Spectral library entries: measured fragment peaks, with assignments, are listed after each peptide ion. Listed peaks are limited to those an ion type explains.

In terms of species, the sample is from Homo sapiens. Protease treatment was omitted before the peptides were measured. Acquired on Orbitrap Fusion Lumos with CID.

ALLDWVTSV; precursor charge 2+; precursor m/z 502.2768
- x=205.1180 y=14 y2
- x=288.1540 y=4 y3-18
- x=306.1651 y=66 y3
- x=405.2334 y=85 y4
- x=413.2380 y=13 b4
- x=591.3143 y=12 y5
- x=599.3178 y=100 b5
- x=698.3858 y=99 b6
- x=706.3423 y=4 y6
- x=799.4326 y=14 b7
- x=886.4648 y=12 b8
Estimated probability: 99%

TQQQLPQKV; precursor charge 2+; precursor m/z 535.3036
- x=226.1185 y=7 internal-PQ
- x=230.1131 y=17 b2
- x=246.1807 y=9 y2
- x=257.1241 y=3 internal-QQ
- x=354.2129 y=39 internal-PQK
- x=420.7490 y=1 y7(2+)
- x=467.2963 y=2 internal-LPQK
- x=468.2529 y=1 b8-17(2+)
- x=471.2917 y=100 y4
- x=476.7675 y=1 b8(2+)
- x=486.2296 y=9 b4
- x=571.3204 y=2 a5
- x=581.3032 y=15 b5-18
- x=582.2864 y=21 b5-17
- x=584.3770 y=15 y5
- x=599.3139 y=88 b5
- x=695.4075 y=2 y6-17
- x=712.4340 y=11 y6
- x=806.4138 y=2 b7-18
- x=807.3981 y=2 b7-17
- x=823.4675 y=11 y7-17
- x=824.4207 y=16 b7
- x=840.4926 y=48 y7
Estimated probability: 99%

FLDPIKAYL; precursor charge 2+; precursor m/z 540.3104
- x=183.1491 y=4 internal-PI-28
- x=211.1436 y=3 internal-PI
- x=233.1644 y=47 a2
- x=261.1592 y=35 b2
- x=295.1642 y=4 y2
- x=376.1860 y=39 b3
- x=410.2315 y=5 y7(2+)
- x=494.2954 y=4 y4
- x=586.3235 y=5 b5
- x=704.4336 y=76 y6
- x=714.4161 y=5 b6
- x=785.4543 y=9 b7
- x=819.4536 y=100 y7
- x=932.5470 y=1 y8
- x=948.5173 y=34 b8
Estimated probability: 99%

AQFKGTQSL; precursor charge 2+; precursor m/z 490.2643
- x=183.0761 y=12 b2-17
- x=200.1027 y=27 b2
- x=201.1231 y=1 y2-18
- x=219.1335 y=17 y2
- x=276.1695 y=5 internal-FK
- x=329.1815 y=2 y3-18
- x=347.1702 y=10 b3
- x=347.1916 y=3 y3
- x=415.7111 y=14 b8-18(2+)
- x=424.7162 y=21 b8(2+)
- x=448.2383 y=1 y4
- x=454.7440 y=4 y8(2+)
- x=475.2672 y=4 b4
- x=505.2599 y=6 y5
- x=615.3391 y=2 y6-18
- x=633.3568 y=16 y6
- x=761.3932 y=48 b7
- x=780.4240 y=100 y7
- x=831.4072 y=1 b8-17
- x=848.4266 y=10 b8
Estimated probability: 99%

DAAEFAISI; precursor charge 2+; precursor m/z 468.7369
- x=219.1336 y=69 y2
- x=332.2181 y=26 y3
- x=387.1494 y=7 b4
- x=403.2534 y=19 y4
- x=534.2181 y=18 b5
- x=550.3227 y=28 y5
- x=605.2574 y=41 b6
- x=718.3397 y=100 b7
- x=805.3725 y=22 b8
Estimated probability: 99%